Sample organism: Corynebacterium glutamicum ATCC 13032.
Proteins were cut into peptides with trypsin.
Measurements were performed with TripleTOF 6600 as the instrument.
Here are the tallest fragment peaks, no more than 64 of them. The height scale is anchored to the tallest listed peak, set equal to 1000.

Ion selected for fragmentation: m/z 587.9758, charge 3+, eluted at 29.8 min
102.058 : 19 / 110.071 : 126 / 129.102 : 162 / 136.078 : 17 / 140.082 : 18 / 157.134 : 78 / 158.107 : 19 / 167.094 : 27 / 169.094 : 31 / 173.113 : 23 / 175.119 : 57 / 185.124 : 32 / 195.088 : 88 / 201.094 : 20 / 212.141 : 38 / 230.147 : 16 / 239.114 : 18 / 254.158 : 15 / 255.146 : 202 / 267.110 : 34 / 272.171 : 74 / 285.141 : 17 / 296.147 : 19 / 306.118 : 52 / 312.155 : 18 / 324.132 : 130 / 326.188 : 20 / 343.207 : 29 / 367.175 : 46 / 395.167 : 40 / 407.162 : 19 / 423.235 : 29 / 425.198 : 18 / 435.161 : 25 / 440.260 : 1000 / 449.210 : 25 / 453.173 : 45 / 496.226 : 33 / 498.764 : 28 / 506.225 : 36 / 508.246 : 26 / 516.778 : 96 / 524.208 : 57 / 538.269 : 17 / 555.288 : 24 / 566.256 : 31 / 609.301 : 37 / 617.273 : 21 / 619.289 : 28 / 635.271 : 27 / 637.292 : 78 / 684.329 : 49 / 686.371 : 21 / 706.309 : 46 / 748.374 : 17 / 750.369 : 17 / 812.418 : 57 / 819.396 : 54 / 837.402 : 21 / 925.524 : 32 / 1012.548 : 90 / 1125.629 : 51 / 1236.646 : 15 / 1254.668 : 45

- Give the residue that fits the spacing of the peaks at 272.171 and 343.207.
  The gap is 71.036, which matches alanine (A), residue mass 71.037.

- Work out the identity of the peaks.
  - y1 +R, 175.119
- y2 +P, 272.171
- y3 +A, 343.207
- y4 +P, 440.260
- y5 +D, 555.288
- y6 +E, 684.329
- y7 +K, 812.418
- y9 +SI, 1012.548
- y10 +L, 1125.629
- y11 +E, 1254.668
- b5, 508.246
- b6 +E, 637.292
- b7 +L, 750.369
- b8 +S, 837.402
- y2-H2O, 254.158
- y2-NH3, 255.146
- y4-NH3, 423.235
- y5-NH3, 538.269
- y11-H2O, 1236.646
- b6-H2O, 619.289
- b8-H2O, 819.396
- a2, 157.134
- a6, 609.301
- GH internal, 195.088
- HE-CO internal, 239.114
- HE internal, 267.110
- EGH-H2O internal, 306.118
- EGH internal, 324.132
- AEGH internal, 395.167
- EGHE internal, 453.173
- imm. H, 110.071

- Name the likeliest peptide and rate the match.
  IAEGHELSIKEDPAPR
Estimated probability: 0.99

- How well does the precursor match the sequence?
  Theoretical m/z = 587.9758, thus error = -0.1 ppm.

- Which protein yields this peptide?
  Biotin-dependent acyl-coenzyme A carboxylase alpha3 subunit (Cgl0700, Q79VI2), residues 321 to 336.